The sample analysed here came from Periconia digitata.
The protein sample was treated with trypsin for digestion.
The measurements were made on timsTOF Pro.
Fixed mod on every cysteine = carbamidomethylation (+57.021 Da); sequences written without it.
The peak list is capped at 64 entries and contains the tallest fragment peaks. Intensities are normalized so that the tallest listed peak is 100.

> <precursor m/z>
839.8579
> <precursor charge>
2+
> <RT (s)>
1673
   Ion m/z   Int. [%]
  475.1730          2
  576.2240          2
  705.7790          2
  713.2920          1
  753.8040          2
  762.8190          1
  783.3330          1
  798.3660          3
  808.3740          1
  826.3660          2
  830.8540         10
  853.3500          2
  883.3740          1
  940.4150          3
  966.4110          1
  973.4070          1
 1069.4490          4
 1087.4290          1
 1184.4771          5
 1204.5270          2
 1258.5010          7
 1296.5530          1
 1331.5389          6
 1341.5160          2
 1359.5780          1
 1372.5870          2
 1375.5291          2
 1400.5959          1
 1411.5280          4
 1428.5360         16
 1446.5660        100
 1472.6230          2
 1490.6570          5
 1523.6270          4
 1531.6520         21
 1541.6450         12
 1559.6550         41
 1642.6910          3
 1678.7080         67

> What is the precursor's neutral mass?
Taking the proton mass 1.00728 off the m/z and then multiplying by 2 gives 1677.701 Da.

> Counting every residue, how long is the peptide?
The peptide has 16 residues.

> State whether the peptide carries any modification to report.
Negative.

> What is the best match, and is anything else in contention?
STNGDTHLGGEDFDIT
How sure: very strong, 99%

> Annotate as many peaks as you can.
475.1730 [b5], 576.2240 [b6], 713.2920 [b7], 798.3660 [a8], 808.3740 [b8-18], 826.3660 [b8], 830.8540 [prec-18(2+)], 853.3500 [y8], 883.3740 [b9], 940.4150 [b10], 1069.4490 [b11], 1184.4771 [b12], 1204.5270 [y11], 1331.5389 [b13], 1446.5660 [b14], 1472.6230 [y14-18], 1490.6570 [y14], 1531.6520 [a15], 1541.6450 [b15-18], 1559.6550 [b15], 1678.7080 [prec]

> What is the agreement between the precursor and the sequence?
Using the theoretical m/z of 839.8632, one obtains an error of -6.3 ppm.